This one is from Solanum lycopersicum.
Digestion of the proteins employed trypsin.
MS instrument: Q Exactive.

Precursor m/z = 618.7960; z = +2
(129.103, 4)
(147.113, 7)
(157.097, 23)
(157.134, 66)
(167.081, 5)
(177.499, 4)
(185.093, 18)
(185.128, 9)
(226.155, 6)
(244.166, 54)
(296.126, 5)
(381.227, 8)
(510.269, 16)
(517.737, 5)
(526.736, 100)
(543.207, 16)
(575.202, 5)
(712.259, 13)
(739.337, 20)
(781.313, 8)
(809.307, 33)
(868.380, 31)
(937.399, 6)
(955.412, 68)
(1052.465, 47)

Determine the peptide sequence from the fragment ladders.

The precursor has m/z 618.7960 and charge 2+, which gives a neutral mass of 1235.577 Da.

y series, read from the C-terminus, starting from water plus a proton (19.018):
y1 147.113: +128.095 = K
y2 244.166: +97.053 = P
y3 381.227: +137.061 = H
y4 510.269: +129.042 = E
y6 739.337: +229.068 = a gap that could be D + N
y7 868.380: +129.043 = E
y8 955.412: +87.032 = S
y9 1052.465: +97.053 = P
Delta (MH+ - last y): 184.12 = a gap that could be A + L/I

These steps get as far as [184.12]PSE[229.068]EHPK, leaving the gaps open.

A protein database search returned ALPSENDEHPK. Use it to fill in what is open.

Gap 184.12 -> AL (184.121)
Gap 229.068 -> ND (229.070)
Its calculated mass is 1235.578 Da, and the precursor gives 1235.577.

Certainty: 0.99
Assignments: 129.103 y1-H2O+, 147.113 y1+, 157.097 PS-CO internal, 157.134 a2+, 167.081 PS-H2O internal, 185.093 PS internal, 185.128 b2+, 226.155 y2-H2O+, 244.166 y2+, 381.227 y3+, 510.269 y4+, 517.737 y9-H2O++, 526.736 y9++, 543.207 PSEND internal, 739.337 y6+, 868.380 y7+, 937.399 y8-H2O+, 955.412 y8+, 1052.465 y9+